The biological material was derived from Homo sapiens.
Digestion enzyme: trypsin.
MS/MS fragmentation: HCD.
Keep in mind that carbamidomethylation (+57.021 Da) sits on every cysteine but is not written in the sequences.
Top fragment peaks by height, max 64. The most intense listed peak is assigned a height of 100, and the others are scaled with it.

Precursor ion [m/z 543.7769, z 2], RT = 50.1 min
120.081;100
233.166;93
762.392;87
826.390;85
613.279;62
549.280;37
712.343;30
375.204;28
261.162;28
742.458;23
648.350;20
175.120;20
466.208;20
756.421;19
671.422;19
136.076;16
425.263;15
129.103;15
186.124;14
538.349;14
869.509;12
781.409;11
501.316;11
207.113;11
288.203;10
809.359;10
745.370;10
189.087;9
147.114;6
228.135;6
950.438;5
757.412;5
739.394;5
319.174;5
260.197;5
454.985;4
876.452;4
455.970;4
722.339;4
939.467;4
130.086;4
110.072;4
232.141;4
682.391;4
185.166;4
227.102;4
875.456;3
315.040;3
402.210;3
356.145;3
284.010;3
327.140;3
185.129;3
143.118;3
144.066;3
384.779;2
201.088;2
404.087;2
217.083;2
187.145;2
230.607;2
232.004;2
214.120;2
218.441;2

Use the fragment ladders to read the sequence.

For precursor m/z 543.7769 and charge 2+: neutral mass 1085.539 Da.

Start at 19.018 (water plus a proton) and follow the y series from the C-terminus:
y1 175.120: +156.102 = R
y2 232.141: +57.021 = G
y3 319.174: +87.033 = S
y4 466.208: +147.034 = M(+15.99)
y5 613.279: +147.071 = F
y6 712.343: +99.064 = V
y7 826.390: +114.047 = N
y8 939.467: +113.077 = L/I
What remains between the final y ion and the whole peptide (MH+)? 147.08 = F

Beginning at a proton (1.007), read the b ions from the N-terminus:
b2 261.162: +260.155 = a gap that fits F + L/I (order open)
b3 375.204: +114.042 = N

The match is the peptide FLNVFM(+15.99)SGR. Its calculated mass is 1085.533 Da. Note that the steps do not separate L from I.

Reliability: 0.99
Ions assigned: [(175.120, "y1"), (232.141, "y2"), (319.174, "y3"), (466.208, "y4"), (613.279, "y5"), (712.343, "y6"), (826.390, "y7"), (939.467, "y8"), (261.162, "b2"), (375.204, "b3"), (402.210, "y4-CH4SO"), (549.280, "y5-CH4SO"), (648.350, "y6-CH4SO"), (762.392, "y7-CH4SO"), (809.359, "y7-NH3"), (233.166, "a2"), (186.124, "internal NV-CO"), (214.120, "internal NV"), (228.135, "internal LN"), (120.081, "F immonium")]